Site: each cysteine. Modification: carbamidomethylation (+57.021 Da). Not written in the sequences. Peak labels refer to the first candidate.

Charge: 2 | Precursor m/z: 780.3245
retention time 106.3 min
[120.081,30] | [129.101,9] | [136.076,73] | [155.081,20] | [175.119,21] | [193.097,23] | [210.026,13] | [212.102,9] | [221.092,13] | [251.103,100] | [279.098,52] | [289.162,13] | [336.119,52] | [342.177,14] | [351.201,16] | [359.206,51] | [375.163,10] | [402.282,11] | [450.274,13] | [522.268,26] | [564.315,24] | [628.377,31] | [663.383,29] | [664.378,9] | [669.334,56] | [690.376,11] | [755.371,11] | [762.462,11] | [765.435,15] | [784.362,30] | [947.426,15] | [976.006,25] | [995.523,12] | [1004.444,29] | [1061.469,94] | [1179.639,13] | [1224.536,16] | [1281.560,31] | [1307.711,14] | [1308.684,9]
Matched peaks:
175.119	y1 +R
359.206	y3 +PS
522.268	y4 +Y
669.334	y5 +F
784.362	y6 +D
947.426	y7 +Y
1004.444	y8 +G
1061.469	y9 +G
1224.536	y10 +Y
1281.560	y11 +G
279.098	b2 +DY
336.119	b3 +G
342.177	y3-NH3
251.103	a2
193.097	int(YG-CO)
221.092	int(YG)
120.081	F immonium
136.076	Y immonium
Shortlist:
- DYGYGGYDFYPSR - 99%
PTMs: none
Molecular formula: C73H90N16O23
Calculated mass: 1558.6365 Da
Mass error: -1.3 ppm
Explained intensity: 69%
Bonds covered: 10 of 12
From protein: RRM domain-containing protein (DPMN_128758, A0A9D4H026)
Position in protein: 250-262

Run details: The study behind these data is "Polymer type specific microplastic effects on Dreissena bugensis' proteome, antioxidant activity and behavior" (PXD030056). Sample source (organism): Dreissena rostriformis bugensis. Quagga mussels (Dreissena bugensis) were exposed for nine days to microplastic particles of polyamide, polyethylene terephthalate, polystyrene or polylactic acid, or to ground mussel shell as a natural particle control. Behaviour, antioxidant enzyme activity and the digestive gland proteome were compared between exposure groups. The sample: material: digestive gland. Digestion was done with trypsin. Recorded on Q Exactive HF-X.